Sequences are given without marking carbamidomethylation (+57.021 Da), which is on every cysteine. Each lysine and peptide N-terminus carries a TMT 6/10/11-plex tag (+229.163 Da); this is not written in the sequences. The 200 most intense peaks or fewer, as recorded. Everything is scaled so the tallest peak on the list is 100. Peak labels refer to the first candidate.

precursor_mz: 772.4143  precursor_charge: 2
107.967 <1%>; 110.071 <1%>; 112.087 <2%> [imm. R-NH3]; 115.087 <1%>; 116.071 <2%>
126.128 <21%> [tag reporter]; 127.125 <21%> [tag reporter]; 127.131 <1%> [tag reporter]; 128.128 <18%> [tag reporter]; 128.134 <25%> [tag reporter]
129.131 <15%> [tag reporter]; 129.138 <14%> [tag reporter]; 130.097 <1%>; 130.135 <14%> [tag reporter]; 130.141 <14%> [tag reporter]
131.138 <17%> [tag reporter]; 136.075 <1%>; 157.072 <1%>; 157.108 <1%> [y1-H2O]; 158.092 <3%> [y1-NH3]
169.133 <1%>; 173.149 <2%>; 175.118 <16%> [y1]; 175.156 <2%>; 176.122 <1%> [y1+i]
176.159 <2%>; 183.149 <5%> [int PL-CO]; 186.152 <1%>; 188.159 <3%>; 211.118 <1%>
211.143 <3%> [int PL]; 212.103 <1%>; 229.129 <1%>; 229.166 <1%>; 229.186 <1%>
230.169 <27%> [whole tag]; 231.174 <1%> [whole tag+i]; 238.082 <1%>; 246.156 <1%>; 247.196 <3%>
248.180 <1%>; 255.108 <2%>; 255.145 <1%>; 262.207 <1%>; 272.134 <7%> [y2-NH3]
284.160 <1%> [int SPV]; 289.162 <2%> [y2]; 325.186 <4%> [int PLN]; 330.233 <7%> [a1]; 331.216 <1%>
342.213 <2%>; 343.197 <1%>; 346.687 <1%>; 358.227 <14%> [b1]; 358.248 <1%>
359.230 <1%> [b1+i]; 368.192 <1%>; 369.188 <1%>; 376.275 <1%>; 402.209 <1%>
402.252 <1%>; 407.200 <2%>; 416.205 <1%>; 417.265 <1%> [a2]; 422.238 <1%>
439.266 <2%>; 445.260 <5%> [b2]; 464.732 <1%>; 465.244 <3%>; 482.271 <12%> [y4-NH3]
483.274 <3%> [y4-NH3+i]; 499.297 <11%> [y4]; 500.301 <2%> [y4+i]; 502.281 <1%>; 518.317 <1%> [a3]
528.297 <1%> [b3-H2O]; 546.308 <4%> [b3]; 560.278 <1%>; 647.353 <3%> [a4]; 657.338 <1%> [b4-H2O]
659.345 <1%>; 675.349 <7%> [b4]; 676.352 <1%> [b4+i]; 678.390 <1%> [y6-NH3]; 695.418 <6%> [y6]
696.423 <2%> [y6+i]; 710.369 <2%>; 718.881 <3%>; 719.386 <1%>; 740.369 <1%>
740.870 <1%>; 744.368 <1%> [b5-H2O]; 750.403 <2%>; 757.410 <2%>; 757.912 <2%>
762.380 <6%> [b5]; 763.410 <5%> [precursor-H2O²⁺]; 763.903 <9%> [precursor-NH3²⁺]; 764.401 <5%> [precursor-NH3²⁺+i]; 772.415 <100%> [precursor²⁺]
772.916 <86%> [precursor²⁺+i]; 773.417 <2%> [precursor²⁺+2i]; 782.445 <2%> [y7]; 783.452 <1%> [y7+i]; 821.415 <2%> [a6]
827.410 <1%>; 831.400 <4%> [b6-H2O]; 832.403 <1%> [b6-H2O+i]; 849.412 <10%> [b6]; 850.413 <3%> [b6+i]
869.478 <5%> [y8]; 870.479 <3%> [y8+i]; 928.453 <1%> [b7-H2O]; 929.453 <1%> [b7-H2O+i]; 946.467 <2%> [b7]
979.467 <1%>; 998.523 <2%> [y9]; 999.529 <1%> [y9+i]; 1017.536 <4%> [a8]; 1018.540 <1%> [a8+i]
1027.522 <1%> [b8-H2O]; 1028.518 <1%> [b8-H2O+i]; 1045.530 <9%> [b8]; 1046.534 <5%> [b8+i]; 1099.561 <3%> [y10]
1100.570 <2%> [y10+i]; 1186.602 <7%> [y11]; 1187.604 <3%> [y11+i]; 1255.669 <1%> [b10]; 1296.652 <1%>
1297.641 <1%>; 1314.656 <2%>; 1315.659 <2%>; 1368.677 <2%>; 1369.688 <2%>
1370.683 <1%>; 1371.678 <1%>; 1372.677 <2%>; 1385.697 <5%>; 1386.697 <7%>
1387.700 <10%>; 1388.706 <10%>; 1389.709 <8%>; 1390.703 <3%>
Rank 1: QSTESSPVPLNR, 99%
Modified residues: only the fixed ones
Formula: C62[13C]4H111N18[15N]O23
Monoisotopic mass: 1542.8205 Da
Precursor mass error: -4.2 ppm
Explained intensity: 83%
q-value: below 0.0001
From protein: Bromodomain adjacent to zinc finger domain protein 1A (Baz1a, O88379)
Position in protein: 1411-1422
Organism: Mus musculus

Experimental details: The sample was taken from Mus musculus. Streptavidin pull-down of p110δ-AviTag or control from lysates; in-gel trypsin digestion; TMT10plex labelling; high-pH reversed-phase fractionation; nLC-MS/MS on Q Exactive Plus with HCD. Recorded for this sample: material: CD4+ T cell blasts; extract: streptavidin affinity purification; mixed: p110δ-AviTag vs control pull-down, unstimulated vs TCR-stimulated. The protease here was trypsin. MS instrument: Q Exactive Plus | fragmentation: HCD.